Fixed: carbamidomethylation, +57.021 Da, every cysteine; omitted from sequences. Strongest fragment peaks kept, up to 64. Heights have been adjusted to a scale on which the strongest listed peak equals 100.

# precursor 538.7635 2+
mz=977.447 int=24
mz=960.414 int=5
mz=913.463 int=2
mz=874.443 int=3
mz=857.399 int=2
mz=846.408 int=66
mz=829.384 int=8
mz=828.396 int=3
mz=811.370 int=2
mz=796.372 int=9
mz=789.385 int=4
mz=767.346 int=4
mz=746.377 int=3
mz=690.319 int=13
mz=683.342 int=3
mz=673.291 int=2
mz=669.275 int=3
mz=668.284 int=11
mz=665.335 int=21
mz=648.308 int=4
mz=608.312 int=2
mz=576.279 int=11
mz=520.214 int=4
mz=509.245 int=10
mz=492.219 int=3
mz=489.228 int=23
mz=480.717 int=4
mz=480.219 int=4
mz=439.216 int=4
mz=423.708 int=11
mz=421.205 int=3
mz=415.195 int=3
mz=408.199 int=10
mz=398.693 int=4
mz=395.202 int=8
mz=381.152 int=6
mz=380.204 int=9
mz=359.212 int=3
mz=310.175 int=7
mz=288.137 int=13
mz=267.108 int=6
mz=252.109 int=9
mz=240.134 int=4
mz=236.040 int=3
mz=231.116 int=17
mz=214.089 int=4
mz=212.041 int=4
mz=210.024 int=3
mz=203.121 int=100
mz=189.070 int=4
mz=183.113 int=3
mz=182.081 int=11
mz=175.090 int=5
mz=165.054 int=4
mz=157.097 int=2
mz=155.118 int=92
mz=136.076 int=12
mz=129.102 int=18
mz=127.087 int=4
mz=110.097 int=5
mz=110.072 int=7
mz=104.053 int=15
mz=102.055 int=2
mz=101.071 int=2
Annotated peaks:
m/z 182.081: y1
m/z 310.175: y2
m/z 439.216: y3
m/z 576.279: y4
m/z 690.319: y5
m/z 789.385: y6
m/z 395.202: y6(2+)
m/z 846.408: y7
m/z 423.708: y7(2+)
m/z 977.447: y8
m/z 489.228: y8(2+)
m/z 231.116: b2
m/z 288.137: b3
m/z 767.346: b7
m/z 421.205: y3-H2O
m/z 673.291: y5-NH3
m/z 828.396: y7-H2O
m/z 829.384: y7-NH3
m/z 415.195: y7-NH3(2+)
m/z 960.414: y8-NH3
m/z 480.219: y8-H2O(2+)
m/z 480.717: y8-NH3(2+)
m/z 203.121: a2
m/z 129.102: int(GV-CO)
m/z 157.097: int(GV)
m/z 189.070: int(MG)
m/z 252.109: int(NH)
m/z 267.108: int(HE)
m/z 381.152: int(NHE)
m/z 408.199: int(GVNH)
m/z 509.245: int(NHEK)
m/z 102.055: Imm-E
m/z 104.053: Imm-M
m/z 110.072: Imm-H
m/z 136.076: Imm-Y
Leading candidate: VMGVNHEKY, 99%
Precursor error: +0.4 ppm; From protein: Glyceraldehyde-3-phosphate dehydrogenase (GAPDH, P04406); Location: 132-140; Protein's organism: Homo sapiens; Observed mass: 1075.512 Da

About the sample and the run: Origin (species): Homo sapiens. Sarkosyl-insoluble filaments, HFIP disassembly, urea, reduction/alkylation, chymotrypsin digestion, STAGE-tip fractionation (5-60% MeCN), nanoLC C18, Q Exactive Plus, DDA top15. Recorded for this sample: material: prefrontal cortex, sarkosyl-insoluble filament extract; clinical group: FTLD-TDP type C; extract: sarkosyl-insoluble, chymotrypsin digest; fraction: 1. The proteins had been digested by chymotrypsin. Acquisition: HCD on Q Exactive Plus.